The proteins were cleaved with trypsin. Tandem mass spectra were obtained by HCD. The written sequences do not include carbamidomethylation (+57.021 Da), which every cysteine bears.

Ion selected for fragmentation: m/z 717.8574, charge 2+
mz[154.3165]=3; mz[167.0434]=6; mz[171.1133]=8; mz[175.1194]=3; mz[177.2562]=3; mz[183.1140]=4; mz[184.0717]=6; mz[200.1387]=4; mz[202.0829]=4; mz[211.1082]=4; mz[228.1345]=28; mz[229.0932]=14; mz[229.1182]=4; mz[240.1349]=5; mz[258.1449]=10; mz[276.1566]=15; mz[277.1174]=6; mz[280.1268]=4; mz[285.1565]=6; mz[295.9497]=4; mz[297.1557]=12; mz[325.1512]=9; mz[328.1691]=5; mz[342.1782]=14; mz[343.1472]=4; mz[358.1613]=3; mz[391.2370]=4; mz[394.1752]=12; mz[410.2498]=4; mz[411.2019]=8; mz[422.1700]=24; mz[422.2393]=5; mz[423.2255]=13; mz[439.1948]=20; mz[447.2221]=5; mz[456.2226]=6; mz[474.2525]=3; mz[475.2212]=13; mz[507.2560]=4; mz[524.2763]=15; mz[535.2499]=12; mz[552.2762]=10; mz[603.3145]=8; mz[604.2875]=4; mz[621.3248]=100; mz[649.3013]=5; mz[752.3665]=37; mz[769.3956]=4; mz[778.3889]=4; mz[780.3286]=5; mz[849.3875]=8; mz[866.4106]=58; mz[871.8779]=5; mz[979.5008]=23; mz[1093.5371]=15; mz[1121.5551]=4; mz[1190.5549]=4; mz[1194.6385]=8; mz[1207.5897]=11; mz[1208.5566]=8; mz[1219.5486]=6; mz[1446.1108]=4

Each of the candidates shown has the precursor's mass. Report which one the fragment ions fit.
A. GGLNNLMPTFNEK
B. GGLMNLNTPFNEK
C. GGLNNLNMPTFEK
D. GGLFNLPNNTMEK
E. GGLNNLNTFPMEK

C, i.e. GGLNNLNMPTFEK. Looking at matched b and y ions, we get 9 for A, 4 for B, 13 for C, 4 for D and 10 for E.

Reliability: confident
Assignments:
m/z 171.1133: int. GL
m/z 200.1387: a3
m/z 228.1345: b3
m/z 229.0932: int. NN
m/z 258.1449: y2-H2O
m/z 276.1566: y2
m/z 277.1174: int. FE
m/z 285.1565: int. GLN
m/z 325.1512: b4-NH3
m/z 342.1782: b4
m/z 343.1472: int. NMP
m/z 423.2255: y3
m/z 439.1948: b5-NH3
m/z 456.2226: b5
m/z 475.2212: int. PTFE
m/z 524.2763: y4
m/z 552.2762: b6-NH3
m/z 603.3145: y5-H2O
m/z 604.2875: y10^2+
m/z 621.3248: y5
m/z 752.3665: y6
m/z 849.3875: y7-NH3
m/z 866.4106: y7
m/z 979.5008: y8
m/z 1093.5371: y9
m/z 1190.5549: y10-NH3
m/z 1207.5897: y10